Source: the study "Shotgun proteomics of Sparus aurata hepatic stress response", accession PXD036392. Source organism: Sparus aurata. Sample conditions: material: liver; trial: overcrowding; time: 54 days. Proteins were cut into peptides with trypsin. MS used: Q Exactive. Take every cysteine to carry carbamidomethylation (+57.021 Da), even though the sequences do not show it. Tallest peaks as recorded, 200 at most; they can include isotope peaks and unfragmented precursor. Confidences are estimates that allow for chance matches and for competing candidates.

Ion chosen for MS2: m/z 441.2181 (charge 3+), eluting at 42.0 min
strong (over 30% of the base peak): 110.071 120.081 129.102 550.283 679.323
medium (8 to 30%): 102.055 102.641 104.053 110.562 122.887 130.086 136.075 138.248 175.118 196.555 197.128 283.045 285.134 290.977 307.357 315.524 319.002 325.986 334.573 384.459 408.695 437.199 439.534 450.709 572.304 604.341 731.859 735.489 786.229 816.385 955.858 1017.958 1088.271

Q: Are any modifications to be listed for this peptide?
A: No reportable modification.

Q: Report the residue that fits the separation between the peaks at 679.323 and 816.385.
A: The distance between the peaks is 137.062, which fits the residue mass of histidine (H), 137.059.

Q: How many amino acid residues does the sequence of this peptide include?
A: Its length is 10 residues.

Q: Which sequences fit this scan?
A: TKFEHELMMR - confident, 99%

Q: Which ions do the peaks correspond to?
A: 102.055 immonium E | 104.053 immonium M | 110.071 immonium H | 120.081 immonium F | 175.118 y1 | 408.695 y6++ | 437.199 y3 | 550.283 y4 | 679.323 y5 | 816.385 y6